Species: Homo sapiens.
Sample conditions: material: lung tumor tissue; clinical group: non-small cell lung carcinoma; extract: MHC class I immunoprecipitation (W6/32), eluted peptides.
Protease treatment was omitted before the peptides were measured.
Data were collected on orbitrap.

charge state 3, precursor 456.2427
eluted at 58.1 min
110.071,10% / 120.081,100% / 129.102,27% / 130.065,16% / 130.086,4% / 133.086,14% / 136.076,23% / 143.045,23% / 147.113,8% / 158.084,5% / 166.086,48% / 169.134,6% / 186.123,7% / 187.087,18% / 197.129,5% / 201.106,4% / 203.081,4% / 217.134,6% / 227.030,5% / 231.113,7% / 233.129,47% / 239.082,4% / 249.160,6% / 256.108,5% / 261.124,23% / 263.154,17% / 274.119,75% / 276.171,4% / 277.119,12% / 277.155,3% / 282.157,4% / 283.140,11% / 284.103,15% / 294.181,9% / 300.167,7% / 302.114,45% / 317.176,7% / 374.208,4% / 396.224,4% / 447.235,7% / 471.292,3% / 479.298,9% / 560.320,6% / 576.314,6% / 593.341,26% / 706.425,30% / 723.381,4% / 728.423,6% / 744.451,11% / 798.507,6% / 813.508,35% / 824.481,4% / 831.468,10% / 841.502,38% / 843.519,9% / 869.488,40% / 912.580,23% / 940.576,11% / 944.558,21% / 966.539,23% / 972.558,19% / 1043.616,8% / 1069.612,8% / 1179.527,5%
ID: DWVPYINGKFK
P(correct): 0.99
Calculated mass: 1365.7081 Da; Precursor mass error: -1.4 ppm; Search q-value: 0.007; Organism: Homo sapiens; Observed mass: 1365.706 Da; Residues whose order the peaks leave open: D1-W2, G8-K9
Fragment ions: imm F (120.081); y1-H2O (129.102); y1-NH3 (130.086); imm Y (136.076); y1 (147.113); internal-VP-CO (169.134); internal-GK (186.123); internal-VP (197.129); internal-PY-CO (233.129); internal-PY (261.124); a2 (274.119); y2-H2O (276.171); y2-NH3 (277.155); b2-H2O (284.103); y2 (294.181); internal-NGK (300.167); b2 (302.114); internal-PYI (374.208); internal-NGKF (447.235); y4 (479.298); y5-NH3 (576.314); y5 (593.341); y6 (706.425); y7 (869.488); y8 (966.539)